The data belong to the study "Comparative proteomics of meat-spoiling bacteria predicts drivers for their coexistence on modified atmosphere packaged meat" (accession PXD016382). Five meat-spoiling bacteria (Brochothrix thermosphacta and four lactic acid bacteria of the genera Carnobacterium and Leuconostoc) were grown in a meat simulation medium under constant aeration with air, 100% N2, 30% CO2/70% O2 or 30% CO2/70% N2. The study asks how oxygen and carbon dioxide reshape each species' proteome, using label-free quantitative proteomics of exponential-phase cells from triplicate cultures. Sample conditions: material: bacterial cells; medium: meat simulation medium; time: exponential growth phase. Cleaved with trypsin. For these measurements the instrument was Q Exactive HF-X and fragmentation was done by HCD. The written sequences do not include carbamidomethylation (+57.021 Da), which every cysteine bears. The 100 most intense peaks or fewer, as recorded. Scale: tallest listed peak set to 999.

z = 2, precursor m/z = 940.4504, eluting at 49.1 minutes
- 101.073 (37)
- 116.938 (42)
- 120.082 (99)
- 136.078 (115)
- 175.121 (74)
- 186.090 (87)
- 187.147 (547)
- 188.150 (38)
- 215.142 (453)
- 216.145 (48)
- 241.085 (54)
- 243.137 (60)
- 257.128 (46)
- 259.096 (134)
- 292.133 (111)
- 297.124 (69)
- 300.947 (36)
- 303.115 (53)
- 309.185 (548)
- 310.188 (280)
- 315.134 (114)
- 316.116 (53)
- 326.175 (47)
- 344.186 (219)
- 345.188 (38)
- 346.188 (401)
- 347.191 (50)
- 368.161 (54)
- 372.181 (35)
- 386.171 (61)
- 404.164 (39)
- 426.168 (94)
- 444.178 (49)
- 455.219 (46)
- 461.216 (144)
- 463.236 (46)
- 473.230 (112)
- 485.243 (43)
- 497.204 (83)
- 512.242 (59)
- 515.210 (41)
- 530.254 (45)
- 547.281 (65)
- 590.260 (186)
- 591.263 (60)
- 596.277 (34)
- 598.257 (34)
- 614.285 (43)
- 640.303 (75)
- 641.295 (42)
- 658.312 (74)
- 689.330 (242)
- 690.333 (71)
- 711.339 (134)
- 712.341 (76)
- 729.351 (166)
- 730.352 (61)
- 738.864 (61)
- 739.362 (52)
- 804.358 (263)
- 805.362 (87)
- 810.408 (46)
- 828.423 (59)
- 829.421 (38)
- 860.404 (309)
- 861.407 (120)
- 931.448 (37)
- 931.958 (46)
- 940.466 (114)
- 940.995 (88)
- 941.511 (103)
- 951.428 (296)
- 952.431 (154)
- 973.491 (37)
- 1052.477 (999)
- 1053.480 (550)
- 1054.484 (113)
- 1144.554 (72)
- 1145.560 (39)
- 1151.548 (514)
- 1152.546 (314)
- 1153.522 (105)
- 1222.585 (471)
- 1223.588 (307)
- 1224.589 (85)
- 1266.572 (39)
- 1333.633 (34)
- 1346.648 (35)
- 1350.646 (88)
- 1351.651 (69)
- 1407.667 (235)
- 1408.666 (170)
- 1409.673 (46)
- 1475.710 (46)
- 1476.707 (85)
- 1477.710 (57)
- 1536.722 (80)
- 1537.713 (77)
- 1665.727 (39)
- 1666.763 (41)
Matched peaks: 101.073 [immonium Q], 120.082 [immonium F], 175.121 [y1], 186.090 [internal GQ], 187.147 [a2], 188.150 [a2 iso1], 215.142 [b2], 216.145 [b2 iso1], 241.085 [internal EE-H2O], 243.137 [internal LE], 257.128 [internal GQA], 259.096 [internal EE], 297.124 [internal EGQ-H2O], 315.134 [internal EGQ], 316.116 [internal EEG], 326.175 [b3-H2O], 344.186 [b3], 345.188 [b3 iso1], 346.188 [y3], 347.191 [y3 iso1], 372.181 [internal LEE], 386.171 [internal EGQA], 444.178 [internal EEGQ], 455.219 [b4-H2O], 461.216 [y4], 473.230 [b4], 512.242 [b5-H2O], 530.254 [b5], 590.260 [y5], 591.263 [y5 iso1], 640.303 [b6-H2O], 658.312 [b6], 689.330 [y6], 690.333 [y6 iso1], 711.339 [b7-H2O], 712.341 [b7-H2O iso1], 729.351 [b7], 730.352 [b7 iso1], 804.358 [y7], 805.362 [y7 iso1], 810.408 [b8-H2O], 828.423 [b8], 829.421 [b8 iso1], 931.448 [p-H2O 2+], 931.958 [p-H2O 2+ iso1], 951.428 [y8], 952.431 [y8 iso1], 1052.477 [y9], 1053.480 [y9 iso1], 1054.484 [y9 iso2], 1151.548 [y10], 1152.546 [y10 iso1], 1222.585 [y11], 1223.588 [y11 iso1], 1224.589 [y11 iso2], 1350.646 [y12], 1351.651 [y12 iso1], 1407.667 [y13], 1408.666 [y13 iso1], 1409.673 [y13 iso2], 1536.722 [y14], 1537.713 [y14 iso1]
Interpretation: TLEEGQAVTFDVEDGNR
How sure: 0.99
Close rivals: none
PTMs: none
Molecular formula: C78H122N22O32
Precursor error: +14.2 ppm
Protein match: Cold-shock protein (RAK27_16310, A0AAW9K9G6)
Observed mass: 1878.886 Da
Order taken from the database: T1-L2, G15-N16